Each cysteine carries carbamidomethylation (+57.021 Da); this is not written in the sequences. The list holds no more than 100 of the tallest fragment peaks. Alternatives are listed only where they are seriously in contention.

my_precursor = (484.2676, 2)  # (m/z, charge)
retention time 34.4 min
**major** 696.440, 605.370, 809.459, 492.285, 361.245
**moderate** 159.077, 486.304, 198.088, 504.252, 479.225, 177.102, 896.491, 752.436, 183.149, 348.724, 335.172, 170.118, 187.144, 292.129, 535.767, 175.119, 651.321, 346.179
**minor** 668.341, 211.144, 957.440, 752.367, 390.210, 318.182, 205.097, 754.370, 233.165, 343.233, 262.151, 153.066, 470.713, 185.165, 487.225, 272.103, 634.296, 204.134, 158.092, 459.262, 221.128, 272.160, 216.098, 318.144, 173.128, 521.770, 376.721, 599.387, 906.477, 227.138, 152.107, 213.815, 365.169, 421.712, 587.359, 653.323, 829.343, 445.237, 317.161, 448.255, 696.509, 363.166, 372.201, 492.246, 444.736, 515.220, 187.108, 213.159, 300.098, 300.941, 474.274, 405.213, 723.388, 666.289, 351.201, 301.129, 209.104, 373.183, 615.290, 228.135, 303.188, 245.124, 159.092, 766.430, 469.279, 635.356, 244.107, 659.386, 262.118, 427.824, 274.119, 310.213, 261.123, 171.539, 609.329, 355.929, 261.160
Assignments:
y2 +K[+86.0368]K: 361.245
y3 +M: 492.285
y4 +L: 605.370
y4^2+: 303.188
y5 +F: 752.436
y5^2+: 376.721
y6 +G: 809.459
y7 +S: 896.491
b2 +AS: 159.077
b3 +G: 216.098
b4 +F: 363.166
y2-H2O: 343.233
y3-H2O: 474.274
y4-H2O: 587.359
b3-H2O: 198.088
a4: 335.172
internal-SGF-H2O: 274.119
internal-SGF: 292.129
internal-GFL: 318.182
internal-SGFL: 405.213
internal-LMK[+86.0368]: 459.262
Call: ASGFLMK[+86.0368]K
Chance of being right: 0.75
Next best: ASGFLMKK[+86.0368], probability 0.15
Observed mass: 966.521 Da

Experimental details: Proteome-wide survey of lysine lactylation in the necrotrophic plant pathogen Botrytis cinerea. Mycelial proteins from a pooled set of cultures were digested, lactylated peptides were enriched with a pan anti-lactyllysine antibody and identified by LC-MS/MS; there is no comparison between conditions. Sample details: organism: Botrytis cinerea; strain: B05.10; material: mycelium; genotype: wild type; medium: YEPD; extract: anti-lactyllysine enriched tryptic peptides. Protein cleavage by trypsin. The measurements used Q Exactive HF as the mass spectrometer and HCD for fragmentation.